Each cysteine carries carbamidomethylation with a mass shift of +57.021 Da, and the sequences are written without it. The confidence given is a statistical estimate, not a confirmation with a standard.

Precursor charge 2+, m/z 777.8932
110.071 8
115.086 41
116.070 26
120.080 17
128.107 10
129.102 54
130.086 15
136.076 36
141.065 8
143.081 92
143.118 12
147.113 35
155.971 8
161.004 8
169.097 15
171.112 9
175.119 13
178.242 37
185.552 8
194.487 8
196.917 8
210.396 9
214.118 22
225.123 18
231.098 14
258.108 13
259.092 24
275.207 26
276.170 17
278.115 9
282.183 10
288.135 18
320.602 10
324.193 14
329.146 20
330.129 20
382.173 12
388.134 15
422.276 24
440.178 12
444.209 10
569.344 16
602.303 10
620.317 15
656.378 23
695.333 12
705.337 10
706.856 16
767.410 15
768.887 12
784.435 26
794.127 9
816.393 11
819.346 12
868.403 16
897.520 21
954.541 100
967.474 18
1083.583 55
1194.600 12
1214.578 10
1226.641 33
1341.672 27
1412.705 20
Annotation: 147.113 (y1), 275.207 (y2), 422.276 (y3), 569.344 (y4), 656.378 (y5), 784.435 (y6), 897.520 (y7), 1226.641 (y10), 1341.672 (y11), 1412.705 (y12), 706.856 (y12^2), 143.081 (b2), 214.118 (b3), 329.146 (b4), 129.102 (y1-H2O), 130.086 (y1-NH3), 767.410 (y6-NH3), 440.178 (b5-H2O), 115.086 (a2), 768.887 (p-H2O^2), 258.108 (internal-AAD), 330.129 (internal-EEA), 382.173 (internal-SFF), 120.080 (imm F)
Putative peptide: AAADEEALQSFFKK (very high)
Mods: none
Calculated mass: 1553.7726 Da
Precursor mass error: -0.5 ppm
Backbone bonds with an ion: 10 of 13
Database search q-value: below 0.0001
Protein: Peptidylprolyl isomerase (CLI71_03620, A0A2A6EH44)
Taxon: Prevotella intermedia
Observed mass: 1553.772 Da
Residues whose order the peaks leave open: E5-A7

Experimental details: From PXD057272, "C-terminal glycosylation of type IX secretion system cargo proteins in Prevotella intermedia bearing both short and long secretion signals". Taxon: Prevotella intermedia ATCC 25611 = DSM 20706. Conditions of this sample: strain: ATCC 25611; medium: brain-heart infusion and tryptic soy broth with hemin, vitamin K and cysteine; time: 24 h growth. enzyme=trypsin. Measured on Orbitrap Fusion Lumos.